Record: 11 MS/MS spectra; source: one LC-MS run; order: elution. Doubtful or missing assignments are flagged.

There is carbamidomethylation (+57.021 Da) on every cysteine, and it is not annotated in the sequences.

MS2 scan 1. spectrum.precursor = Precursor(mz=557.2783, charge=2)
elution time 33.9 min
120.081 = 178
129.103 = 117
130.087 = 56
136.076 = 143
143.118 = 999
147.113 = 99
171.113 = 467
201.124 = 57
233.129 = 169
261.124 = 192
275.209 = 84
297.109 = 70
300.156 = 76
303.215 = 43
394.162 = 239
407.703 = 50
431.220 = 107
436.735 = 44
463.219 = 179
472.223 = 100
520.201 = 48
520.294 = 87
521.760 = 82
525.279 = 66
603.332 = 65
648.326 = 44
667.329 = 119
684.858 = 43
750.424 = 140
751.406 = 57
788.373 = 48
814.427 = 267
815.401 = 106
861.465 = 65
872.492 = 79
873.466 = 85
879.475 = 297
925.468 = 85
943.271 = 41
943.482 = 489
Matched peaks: 147.113 = y1+ +K, 275.209 = y2+ +K, 520.294 = y4+ +NM, 667.329 = y5+ +M(ox), 407.703 = y6++ +F, 472.223 = y7++ +E, 521.760 = y8++ +V, 171.113 = b2+ +AV, 300.156 = b3+ +E, 129.103 = y1-H2O+, 130.087 = y1-NH3+, 603.332 = y5-CH4SO+, 463.219 = y7-H2O++, 143.118 = a2+, 525.279 = parent-CH4SO++, 120.081 = F immonium
Best match: AVEFM(ox)NMKK (95%)
PTMs: oxidation on M5
Molecular formula: C48H80N12O14S2
Precursor mass error: +5.6 ppm

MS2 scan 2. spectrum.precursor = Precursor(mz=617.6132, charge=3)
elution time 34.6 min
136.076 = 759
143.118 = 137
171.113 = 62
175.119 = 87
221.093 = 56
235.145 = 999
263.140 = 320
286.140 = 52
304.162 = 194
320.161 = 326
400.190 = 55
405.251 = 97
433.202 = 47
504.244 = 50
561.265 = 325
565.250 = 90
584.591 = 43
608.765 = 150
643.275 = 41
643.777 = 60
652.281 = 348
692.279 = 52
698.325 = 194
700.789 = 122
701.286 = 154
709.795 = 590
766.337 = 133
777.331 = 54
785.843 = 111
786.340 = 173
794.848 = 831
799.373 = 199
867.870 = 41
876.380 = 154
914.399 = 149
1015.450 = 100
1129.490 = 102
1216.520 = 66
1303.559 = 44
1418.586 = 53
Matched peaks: 175.119 = y1+ +R, 304.162 = y2+ +E, 433.202 = y3+ +E, 504.244 = y4+ +A, 561.265 = y5+ +G, 698.325 = y6+ +H, 799.373 = y7+ +T, 400.190 = y7++, 914.399 = y8+ +N(deam), 1015.450 = y9+ +T, 1129.490 = y10+ +N, 565.250 = y10++, 1216.520 = y11+ +S, 608.765 = y11++, 1303.559 = y12+ +S, 652.281 = y12++, 1418.586 = y13+ +D, 709.795 = y13++, 766.337 = y14++ +I, 794.848 = y15++ +G, 876.380 = y16++ +Y, 584.591 = y16+++, 263.140 = b2+ +VY, 320.161 = b3+ +G, 643.275 = y12-H2O++, 700.789 = y13-H2O++, 785.843 = y15-H2O++, 786.340 = y15-NH3++, 867.870 = y16-NH3++, 235.145 = a2+, 143.118 = int(GI-CO), 171.113 = int(GI), 221.093 = int(YG), 286.140 = int(GID), 136.076 = Y immonium, 643.777 = y12-H2O++ M+1, 701.286 = y13-H2O++ M+1
Best match: VYGIDSSNTN(deam)THGAEER (99%)
PTMs: deamidation on N10
Molecular formula: C75H115N23O32
Precursor mass error: +5.4 ppm

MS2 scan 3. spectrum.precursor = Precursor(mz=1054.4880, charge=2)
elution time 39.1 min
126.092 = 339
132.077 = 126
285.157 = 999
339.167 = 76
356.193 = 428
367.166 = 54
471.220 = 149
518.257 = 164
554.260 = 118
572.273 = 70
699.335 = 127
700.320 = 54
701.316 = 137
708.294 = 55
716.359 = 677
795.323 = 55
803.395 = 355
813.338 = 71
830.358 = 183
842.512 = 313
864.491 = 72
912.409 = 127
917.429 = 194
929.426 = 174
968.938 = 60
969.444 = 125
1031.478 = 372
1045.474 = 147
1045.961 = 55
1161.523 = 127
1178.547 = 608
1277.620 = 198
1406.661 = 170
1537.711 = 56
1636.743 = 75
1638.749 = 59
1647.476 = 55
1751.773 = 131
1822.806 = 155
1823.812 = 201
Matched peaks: 518.257 = y4+, 716.359 = y6+ +PT, 803.395 = y7+ +S, 917.429 = y8+ +N, 1031.478 = y9+ +N, 1178.547 = y10+ +F, 1277.620 = y11+ +V, 1406.661 = y12+ +E, 1636.743 = y14+ +TE, 1751.773 = y15+ +D, 1822.806 = y16+ +A, 699.335 = y6-NH3+, 1161.523 = y10-NH3+, 813.338 = b7-H2O+, 912.409 = b8-H2O+, 1045.474 = parent-H2O++, 1045.961 = parent-NH3++, 1823.812 = y16+ M+1
Best match: (carb)-NKADTEEVFNNSPTNQEK (98%)
PTMs: carbamylation on the N-terminus
Molecular formula: C86H134N26O36
Precursor mass error: +7.6 ppm

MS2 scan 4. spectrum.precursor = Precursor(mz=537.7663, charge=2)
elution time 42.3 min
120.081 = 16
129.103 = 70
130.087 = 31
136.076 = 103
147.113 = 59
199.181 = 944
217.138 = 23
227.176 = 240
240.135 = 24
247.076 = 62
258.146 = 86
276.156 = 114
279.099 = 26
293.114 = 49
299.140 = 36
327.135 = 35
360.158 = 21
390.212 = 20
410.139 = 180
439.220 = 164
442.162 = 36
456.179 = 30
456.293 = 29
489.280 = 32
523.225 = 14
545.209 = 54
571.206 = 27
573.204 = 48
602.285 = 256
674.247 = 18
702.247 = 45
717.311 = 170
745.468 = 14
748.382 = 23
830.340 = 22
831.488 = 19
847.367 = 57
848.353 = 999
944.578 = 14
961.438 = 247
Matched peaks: 147.113 = y1+ +K, 276.156 = y2+ +E, 439.220 = y3+ +Y, 602.285 = y4+ +Y, 717.311 = y5+ +N(deam), 848.353 = y6+ +M, 961.438 = y7+ +I, 227.176 = b2+ +II, 129.103 = y1-H2O+, 130.087 = y1-NH3+, 258.146 = y2-H2O+, 830.340 = y6-H2O+, 199.181 = a2+, 247.076 = int(MN(deam)), 279.099 = int(N(deam)Y), 293.114 = int(YE), 299.140 = int(YY-CO), 327.135 = int(YY), 360.158 = int(IMN(deam)), 410.139 = int(MN(deam)Y), 442.162 = int(N(deam)YY), 456.179 = int(YYE), 523.225 = int(IMN(deam)Y), 571.206 = int(N(deam)YYE), 573.204 = int(MN(deam)YY), 136.076 = Y immonium
Best match: IIMN(deam)YYEK (99%)
PTMs: deamidation on N4
Molecular formula: C50H75N9O15S
Precursor mass error: +7.2 ppm

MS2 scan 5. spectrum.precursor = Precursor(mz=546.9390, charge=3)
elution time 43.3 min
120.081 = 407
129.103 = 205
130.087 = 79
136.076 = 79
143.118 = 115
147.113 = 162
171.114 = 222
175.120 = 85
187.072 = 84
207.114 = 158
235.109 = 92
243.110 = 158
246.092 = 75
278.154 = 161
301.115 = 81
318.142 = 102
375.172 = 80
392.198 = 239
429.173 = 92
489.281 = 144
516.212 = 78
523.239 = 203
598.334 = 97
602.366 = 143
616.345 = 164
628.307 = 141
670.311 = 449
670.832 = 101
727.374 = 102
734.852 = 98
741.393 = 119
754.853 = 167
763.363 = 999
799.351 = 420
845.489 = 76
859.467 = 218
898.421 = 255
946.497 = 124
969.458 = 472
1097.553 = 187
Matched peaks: 147.113 = y1+ +K, 278.154 = y2+ +M, 392.198 = y3+ +N, 523.239 = y4+ +M, 670.311 = y5+ +F, 799.351 = y6+ +E, 898.421 = y7+ +V, 969.458 = y8+ +A, 1097.553 = y9+ +K, 734.852 = y12++ +ENQ, 763.363 = y13++ +G, 171.114 = b2+ +IG, 741.393 = b7+, 129.103 = y1-H2O+, 130.087 = y1-NH3+, 375.172 = y3-NH3+, 754.853 = y13-NH3++, 143.118 = a2+, 187.072 = int(GE), 243.110 = int(NQ), 246.092 = int(MN), 301.115 = int(GEN), 429.173 = int(GENQ), 120.081 = F immonium
Best match: IGENQKAVEFMNMK (99%)
PTMs: none
Molecular formula: C70H115N19O22S2
Precursor mass error: +2.8 ppm

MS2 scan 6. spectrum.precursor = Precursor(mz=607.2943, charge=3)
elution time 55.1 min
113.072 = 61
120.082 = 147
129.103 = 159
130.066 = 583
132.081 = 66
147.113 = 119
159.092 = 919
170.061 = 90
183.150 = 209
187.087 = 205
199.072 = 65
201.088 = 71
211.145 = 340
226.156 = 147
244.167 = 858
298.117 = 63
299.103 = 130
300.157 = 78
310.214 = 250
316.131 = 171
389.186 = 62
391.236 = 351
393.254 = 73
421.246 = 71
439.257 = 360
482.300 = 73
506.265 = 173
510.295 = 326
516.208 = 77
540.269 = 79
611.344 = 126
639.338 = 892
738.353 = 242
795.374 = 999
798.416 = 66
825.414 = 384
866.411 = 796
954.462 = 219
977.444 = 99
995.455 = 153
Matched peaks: 147.113 = y1+ +K, 244.167 = y2+ +P, 391.236 = y3+ +F, 506.265 = y4+ +D, 738.353 = y6+ +MT, 795.374 = y7+ +G, 866.411 = y8+ +A, 995.455 = y9+ +E, 211.145 = b2+ +PL, 310.214 = b3+ +V, 439.257 = b4+ +E, 510.295 = b5+ +A, 639.338 = b6+ +E, 825.414 = b7+ +W, 954.462 = b8+ +E, 129.103 = y1-H2O+, 226.156 = y2-H2O+, 389.186 = y7-H2O++, 977.444 = y9-H2O+, 421.246 = b4-H2O+, 183.150 = a2+, 482.300 = a5+, 611.344 = a6+, 201.088 = int(EA), 300.157 = int(VEA), 316.131 = int(EW), 516.208 = int(EAEW), 120.082 = F immonium, 159.092 = W immonium
Best match: PLVEAEWEAGMTDFPK (99%)
PTMs: none
Molecular formula: C83H122N18O26S
Precursor mass error: +6.2 ppm

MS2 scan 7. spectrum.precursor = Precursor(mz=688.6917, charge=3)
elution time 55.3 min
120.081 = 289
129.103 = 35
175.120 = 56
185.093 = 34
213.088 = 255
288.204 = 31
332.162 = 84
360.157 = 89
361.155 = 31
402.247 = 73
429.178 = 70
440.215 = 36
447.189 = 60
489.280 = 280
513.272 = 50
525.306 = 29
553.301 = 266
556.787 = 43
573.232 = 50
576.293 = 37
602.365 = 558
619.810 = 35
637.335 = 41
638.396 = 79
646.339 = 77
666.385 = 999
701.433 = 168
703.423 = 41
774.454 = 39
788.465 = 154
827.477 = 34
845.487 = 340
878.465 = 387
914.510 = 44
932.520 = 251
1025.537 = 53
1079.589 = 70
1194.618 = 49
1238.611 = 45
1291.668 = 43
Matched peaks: 175.120 = y1+ +R, 288.204 = y2+ +I, 402.247 = y3+ +N, 489.280 = y4+ +S, 602.365 = y5+ +I, 701.433 = y6+ +V, 788.465 = y7+ +S, 845.487 = y8+ +G, 932.520 = y9+ +S, 1079.589 = y10+ +F, 1194.618 = y11+ +D, 1291.668 = y12+ +P, 646.339 = y12++, 827.477 = y8-H2O+, 914.510 = y9-H2O+, 637.335 = y12-H2O++, 361.155 = a3+, 185.093 = int(PD-CO), 213.088 = int(PD), 360.157 = int(PDF), 447.189 = int(PDFS), 120.081 = F immonium
Best match: (carb)-M(ox)PTSAILPDFSGSVISNIR (99%)
PTMs: carbamylation on the N-terminus and oxidation on M1
Molecular formula: C89H146N24O30S
Precursor mass error: +8.5 ppm

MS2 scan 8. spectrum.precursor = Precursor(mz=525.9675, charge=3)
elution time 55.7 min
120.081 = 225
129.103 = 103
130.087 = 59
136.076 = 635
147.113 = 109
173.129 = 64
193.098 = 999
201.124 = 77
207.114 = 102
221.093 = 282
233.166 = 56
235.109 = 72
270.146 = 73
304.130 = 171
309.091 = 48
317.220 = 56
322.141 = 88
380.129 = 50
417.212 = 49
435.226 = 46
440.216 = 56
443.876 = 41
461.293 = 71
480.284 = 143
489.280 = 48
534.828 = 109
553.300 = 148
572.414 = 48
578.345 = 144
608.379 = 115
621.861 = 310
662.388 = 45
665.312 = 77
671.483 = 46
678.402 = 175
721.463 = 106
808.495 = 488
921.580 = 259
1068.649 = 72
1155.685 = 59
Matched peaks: 147.113 = y1+ +K, 317.220 = y3+ +GL, 480.284 = y4+ +Y, 608.379 = y5+ +K, 721.463 = y6+ +L, 808.495 = y7+ +S, 921.580 = y8+ +L, 461.293 = y8++, 1068.649 = y9+ +F, 534.828 = y9++, 1155.685 = y10+ +S, 578.345 = y10++, 621.861 = y11++ +S, 678.402 = y12++ +L, 221.093 = b2+ +GY, 129.103 = y1-H2O+, 130.087 = y1-NH3+, 193.098 = a2+, 173.129 = int(LS-CO), 201.124 = int(LS), 207.114 = int(SF-CO), 235.109 = int(SF), 304.130 = int(SSF-H2O), 322.141 = int(SSF), 435.226 = int(LSSF), 120.081 = F immonium, 136.076 = Y immonium
Best match: GYLSSFLSLKYGLK (99%)
PTMs: none
Molecular formula: C76H118N16O20
Precursor mass error: +6.2 ppm

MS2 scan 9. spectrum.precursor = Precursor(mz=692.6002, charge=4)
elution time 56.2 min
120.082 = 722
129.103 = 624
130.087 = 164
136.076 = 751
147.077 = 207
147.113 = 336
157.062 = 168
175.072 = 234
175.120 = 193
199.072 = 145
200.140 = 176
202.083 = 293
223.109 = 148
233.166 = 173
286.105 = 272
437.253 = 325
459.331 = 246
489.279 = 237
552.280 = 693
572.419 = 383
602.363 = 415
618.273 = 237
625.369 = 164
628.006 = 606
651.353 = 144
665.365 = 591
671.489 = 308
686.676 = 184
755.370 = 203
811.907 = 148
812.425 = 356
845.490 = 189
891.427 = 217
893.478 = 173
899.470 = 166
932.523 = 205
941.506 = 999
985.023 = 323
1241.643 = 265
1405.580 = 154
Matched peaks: 147.113 = y1+ +K, 625.369 = y5+, 1241.643 = y11+, 175.072 = b2+ +SS, 618.273 = b6+, 129.103 = y1-H2O+, 130.087 = y1-NH3+, 893.478 = y16-NH3++, 941.506 = y17-H2O++, 985.023 = y18-H2O++, 157.062 = b2-H2O+, 286.105 = b3-H2O+, 147.077 = a2+, 202.083 = int(SN), 120.082 = F immonium, 136.076 = Y immonium
Best match: SSESNIYSPLTSFITADSELHDIIK (60%)

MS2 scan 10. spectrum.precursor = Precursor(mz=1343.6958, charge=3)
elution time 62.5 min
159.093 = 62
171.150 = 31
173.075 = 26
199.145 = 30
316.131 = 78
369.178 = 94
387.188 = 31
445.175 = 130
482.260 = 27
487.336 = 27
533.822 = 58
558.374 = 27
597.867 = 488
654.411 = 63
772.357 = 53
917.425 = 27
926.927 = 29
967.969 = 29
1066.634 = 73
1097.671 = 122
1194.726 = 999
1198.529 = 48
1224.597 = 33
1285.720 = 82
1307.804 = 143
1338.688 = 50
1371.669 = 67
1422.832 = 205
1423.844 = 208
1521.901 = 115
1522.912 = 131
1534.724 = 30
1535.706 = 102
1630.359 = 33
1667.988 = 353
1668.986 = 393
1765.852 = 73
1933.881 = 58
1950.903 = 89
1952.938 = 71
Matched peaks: 487.336 = y4+, 558.374 = y5+ +A, 1097.671 = y10+, 1194.726 = y11+ +P, 597.867 = y11++, 1307.804 = y12+ +L, 654.411 = y12++, 1422.832 = y13+ +D, 1521.901 = y14+ +V, 387.188 = b4+, 1224.597 = b12+, 1371.669 = b13+ +F, 1534.724 = b14+ +Y, 1950.903 = b18+, 369.178 = b4-H2O+, 482.260 = b5-H2O+, 917.425 = b17-H2O++, 1933.881 = b18-NH3+, 316.131 = int(WE), 445.175 = int(WEE), 159.093 = W immonium, 1423.844 = y13+ M+1, 1522.912 = y14+ M+1
Best match: DALSISNAHTVDFYTESVWEELVDLPPETVLAALRK (90%)
PTMs: none
Molecular formula: C182H282N44O59
Precursor mass error: +5.9 ppm

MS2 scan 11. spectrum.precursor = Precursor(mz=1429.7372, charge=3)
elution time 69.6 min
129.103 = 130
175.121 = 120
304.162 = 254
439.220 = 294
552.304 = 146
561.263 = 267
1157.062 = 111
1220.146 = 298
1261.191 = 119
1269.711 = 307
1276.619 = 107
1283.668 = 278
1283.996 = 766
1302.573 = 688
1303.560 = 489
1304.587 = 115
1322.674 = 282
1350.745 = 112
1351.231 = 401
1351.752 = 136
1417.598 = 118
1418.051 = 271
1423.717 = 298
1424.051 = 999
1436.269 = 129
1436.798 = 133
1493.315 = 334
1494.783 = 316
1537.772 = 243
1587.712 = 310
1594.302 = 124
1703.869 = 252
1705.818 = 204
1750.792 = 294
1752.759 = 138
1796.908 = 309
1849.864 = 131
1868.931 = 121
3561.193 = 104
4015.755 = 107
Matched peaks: 175.121 = y1+ +R, 304.162 = y2+ +E, 561.263 = y5+ +GAE, 1302.573 = y12+, 1417.598 = y13+ +D, 1587.712 = y15+ +GI, 1750.792 = y16+ +Y, 1849.864 = y17+ +V, 1276.619 = y23++, 1703.869 = y31++, 439.220 = b4+, 552.304 = b5+ +L, 1350.745 = b25++, 1493.315 = b28++ +GID, 1283.668 = b13-H2O+, 1423.717 = parent-H2O+++, 1424.051 = parent-NH3+++
Best match: (pyro)-QVIDLGSGKGYLSSFLSLKYGLKVYGIDSSNTNTHGAEER (90%)
PTMs: cyclisation to pyroglutamate on the N-terminus
Molecular formula: C190H296N50O63
Precursor mass error: +9.4 ppm

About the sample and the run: Taxon: Homo sapiens. Protein cleavage by trypsin. Fragmentation method: HCD.